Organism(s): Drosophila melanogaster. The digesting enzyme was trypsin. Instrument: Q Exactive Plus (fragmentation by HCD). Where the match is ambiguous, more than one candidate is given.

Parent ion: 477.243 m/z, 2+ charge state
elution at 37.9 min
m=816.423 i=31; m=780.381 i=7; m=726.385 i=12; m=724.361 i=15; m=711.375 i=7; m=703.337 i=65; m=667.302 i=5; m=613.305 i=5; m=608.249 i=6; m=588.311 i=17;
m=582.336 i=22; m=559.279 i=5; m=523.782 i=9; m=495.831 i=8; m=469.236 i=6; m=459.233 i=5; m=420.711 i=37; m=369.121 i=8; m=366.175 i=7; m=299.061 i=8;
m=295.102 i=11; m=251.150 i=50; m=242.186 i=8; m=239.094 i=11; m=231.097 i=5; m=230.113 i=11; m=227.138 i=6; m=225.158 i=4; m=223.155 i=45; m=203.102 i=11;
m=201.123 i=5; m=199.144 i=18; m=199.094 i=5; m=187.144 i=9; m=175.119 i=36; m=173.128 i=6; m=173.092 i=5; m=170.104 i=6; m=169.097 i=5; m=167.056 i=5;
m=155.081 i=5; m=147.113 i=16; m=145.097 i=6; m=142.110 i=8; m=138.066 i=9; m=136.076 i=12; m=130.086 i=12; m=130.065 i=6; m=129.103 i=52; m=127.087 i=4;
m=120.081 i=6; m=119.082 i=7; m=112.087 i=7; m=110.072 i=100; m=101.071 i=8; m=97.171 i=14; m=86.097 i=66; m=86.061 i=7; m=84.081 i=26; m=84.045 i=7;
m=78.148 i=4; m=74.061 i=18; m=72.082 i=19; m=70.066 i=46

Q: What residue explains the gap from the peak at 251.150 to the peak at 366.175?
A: Observed difference: 115.025. Matching residue: aspartate (D). Residue mass: 115.027.

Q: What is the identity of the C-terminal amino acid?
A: R, that is, arginine.

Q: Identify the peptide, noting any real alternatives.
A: HLDALNDR
Probability: 95%
Competing matches: n/a

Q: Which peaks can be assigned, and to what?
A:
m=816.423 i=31 [y(7)]; m=780.381 i=7 [unassigned]; m=726.385 i=12 [unassigned]; m=724.361 i=15 [unassigned]; m=711.375 i=7 [unassigned]; m=703.337 i=65 [y(6)]; m=667.302 i=5 [unassigned]; m=613.305 i=5 [unassigned]; m=608.249 i=6 [unassigned]; m=588.311 i=17 [y(5)];
m=582.336 i=22 [unassigned]; m=559.279 i=5 [unassigned]; m=523.782 i=9 [unassigned]; m=495.831 i=8 [unassigned]; m=469.236 i=6 [unassigned]; m=459.233 i=5 [unassigned]; m=420.711 i=37 [unassigned]; m=369.121 i=8 [unassigned]; m=366.175 i=7 [b(3)]; m=299.061 i=8 [unassigned];
m=295.102 i=11 [unassigned]; m=251.150 i=50 [b(2)]; m=242.186 i=8 [unassigned]; m=239.094 i=11 [unassigned]; m=231.097 i=5 [unassigned]; m=230.113 i=11 [unassigned]; m=227.138 i=6 [unassigned]; m=225.158 i=4 [unassigned]; m=223.155 i=45 [a(2)]; m=203.102 i=11 [unassigned];
m=201.123 i=5 [unassigned]; m=199.144 i=18 [unassigned]; m=199.094 i=5 [unassigned]; m=187.144 i=9 [unassigned]; m=175.119 i=36 [y(1)]; m=173.128 i=6 [unassigned]; m=173.092 i=5 [unassigned]; m=170.104 i=6 [unassigned]; m=169.097 i=5 [unassigned]; m=167.056 i=5 [unassigned];
m=155.081 i=5 [unassigned]; m=147.113 i=16 [unassigned]; m=145.097 i=6 [unassigned]; m=142.110 i=8 [unassigned]; m=138.066 i=9 [unassigned]; m=136.076 i=12 [unassigned]; m=130.086 i=12 [unassigned]; m=130.065 i=6 [unassigned]; m=129.103 i=52 [unassigned]; m=127.087 i=4 [unassigned];
m=120.081 i=6 [unassigned]; m=119.082 i=7 [unassigned]; m=112.087 i=7 [imm(R-NH3)]; m=110.072 i=100 [imm(H)]; m=101.071 i=8 [unassigned]; m=97.171 i=14 [unassigned]; m=86.097 i=66 [imm(L/I)]; m=86.061 i=7 [unassigned]; m=84.081 i=26 [unassigned]; m=84.045 i=7 [unassigned];
m=78.148 i=4 [unassigned]; m=74.061 i=18 [unassigned]; m=72.082 i=19 [unassigned]; m=70.066 i=46 [unassigned]

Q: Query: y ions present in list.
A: y1, y5, y6 and y7.

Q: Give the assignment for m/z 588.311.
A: The identity of the m/z 588.311 peak is y(5): the last 5 residues (ALNDR), charge 1+.

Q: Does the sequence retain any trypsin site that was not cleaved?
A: There are none.

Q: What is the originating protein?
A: Glycogen debranching enzyme (CG9485-RB, C7LAB1), residues 505 to 512 (not unique: other genes encoding it, 3).